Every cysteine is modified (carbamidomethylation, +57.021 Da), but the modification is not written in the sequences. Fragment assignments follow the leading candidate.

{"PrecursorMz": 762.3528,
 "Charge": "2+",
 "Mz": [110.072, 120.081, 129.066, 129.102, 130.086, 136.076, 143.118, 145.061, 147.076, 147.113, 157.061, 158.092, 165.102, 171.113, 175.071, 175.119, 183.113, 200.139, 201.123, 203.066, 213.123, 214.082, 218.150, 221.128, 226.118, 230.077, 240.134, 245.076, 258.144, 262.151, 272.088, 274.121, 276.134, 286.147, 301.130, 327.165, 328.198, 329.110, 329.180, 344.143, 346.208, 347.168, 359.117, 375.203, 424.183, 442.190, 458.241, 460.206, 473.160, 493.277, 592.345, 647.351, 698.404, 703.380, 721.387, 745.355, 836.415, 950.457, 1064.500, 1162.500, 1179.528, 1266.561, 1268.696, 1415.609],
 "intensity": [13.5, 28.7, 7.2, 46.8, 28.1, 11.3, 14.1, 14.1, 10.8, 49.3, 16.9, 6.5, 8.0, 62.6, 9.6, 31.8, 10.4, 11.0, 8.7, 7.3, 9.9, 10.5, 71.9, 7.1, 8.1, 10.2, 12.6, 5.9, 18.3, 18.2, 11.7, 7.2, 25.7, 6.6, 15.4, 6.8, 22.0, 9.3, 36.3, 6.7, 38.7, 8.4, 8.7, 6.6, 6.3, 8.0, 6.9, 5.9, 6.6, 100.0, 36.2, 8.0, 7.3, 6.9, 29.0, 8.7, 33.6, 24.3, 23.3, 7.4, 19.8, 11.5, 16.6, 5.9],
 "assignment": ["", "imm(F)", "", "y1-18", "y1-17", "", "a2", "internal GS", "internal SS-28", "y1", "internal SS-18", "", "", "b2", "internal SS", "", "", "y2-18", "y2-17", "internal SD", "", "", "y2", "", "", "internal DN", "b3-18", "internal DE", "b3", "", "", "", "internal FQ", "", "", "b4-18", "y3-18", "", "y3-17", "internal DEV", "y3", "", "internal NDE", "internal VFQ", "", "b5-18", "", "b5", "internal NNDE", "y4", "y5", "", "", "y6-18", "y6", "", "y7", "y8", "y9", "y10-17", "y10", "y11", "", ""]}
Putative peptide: LGSSDNNDEVFQAK
Estimated confidence: very strong
Molecular formula: C63H98N18O26
Calculated monoisotopic mass: 1522.6900 Da
Error: +0.7 ppm
Measured neutral mass: 1522.691 Da

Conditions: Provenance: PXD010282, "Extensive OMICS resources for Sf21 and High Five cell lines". Organisms in this study: Spodoptera frugiperda and Trichoplusia ni. Conditions of this sample: strain: Sf21; material: cells; extract: tryptic peptides, high pH reversed-phase prefractionated; method: MaxQuant Andromeda peak list, HCD FTMS. The peptides come from proteins digested with trypsin. Processing: isotope clusters collapsed and converted to charge 1; other peaks left as measured.